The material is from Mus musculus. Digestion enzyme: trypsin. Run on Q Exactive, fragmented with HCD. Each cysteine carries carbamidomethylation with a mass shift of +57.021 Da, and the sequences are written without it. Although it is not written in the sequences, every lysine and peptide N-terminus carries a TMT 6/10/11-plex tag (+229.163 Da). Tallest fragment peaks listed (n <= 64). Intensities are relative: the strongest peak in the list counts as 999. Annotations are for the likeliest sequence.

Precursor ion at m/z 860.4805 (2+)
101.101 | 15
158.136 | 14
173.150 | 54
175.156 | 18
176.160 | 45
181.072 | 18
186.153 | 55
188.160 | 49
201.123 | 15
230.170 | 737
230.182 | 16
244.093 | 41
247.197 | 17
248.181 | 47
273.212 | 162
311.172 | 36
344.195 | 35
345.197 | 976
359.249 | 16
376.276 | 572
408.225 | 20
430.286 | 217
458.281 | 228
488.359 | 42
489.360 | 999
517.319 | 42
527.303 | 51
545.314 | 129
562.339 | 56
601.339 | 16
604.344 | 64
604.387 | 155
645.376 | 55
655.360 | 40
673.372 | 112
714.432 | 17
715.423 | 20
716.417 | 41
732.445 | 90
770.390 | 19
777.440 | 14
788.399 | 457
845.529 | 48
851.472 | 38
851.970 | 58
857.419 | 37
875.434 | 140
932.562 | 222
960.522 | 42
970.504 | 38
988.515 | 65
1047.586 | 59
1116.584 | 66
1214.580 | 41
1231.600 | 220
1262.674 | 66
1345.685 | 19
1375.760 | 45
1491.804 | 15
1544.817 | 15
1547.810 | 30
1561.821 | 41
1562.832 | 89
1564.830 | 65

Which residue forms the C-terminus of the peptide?
K, lysine.

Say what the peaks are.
{"IS internal": 201.123, "tag ion": 230.170, "QD internal": 244.093, "b1": 345.197, "y1-NH3": 359.249, "y1": 376.276, "a2": 430.286, "b2": 458.281, "y2": 489.360, "a3": 517.319, "b3-H2O": 527.303, "b3": 545.314, "y3": 604.387, "a4": 645.376, "b4-H2O": 655.360, "b4": 673.372, "y4-H2O": 714.432, "y4-NH3": 715.423, "y4": 732.445, "b5-H2O": 770.390, "b5": 788.399, "y5": 845.529, "precursor-H2O(2+)": 851.472, "precursor-NH3(2+)": 851.970, "b6-H2O": 857.419, "b6": 875.434, "y6": 932.562, "a7": 960.522, "b7-H2O": 970.504, "b7": 988.515, "y7": 1047.586, "b8": 1116.584, "b9-NH3": 1214.580, "b9": 1231.600, "y9": 1262.674, "y10": 1375.760}

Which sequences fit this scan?
DISQDSLQDIK
How sure: confident, 99%

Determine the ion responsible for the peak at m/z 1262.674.
The signal at m/z 1262.674 is annotated y9: the last 9 residues (SQDSLQDIK), charge 1+.

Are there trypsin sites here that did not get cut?
Zero.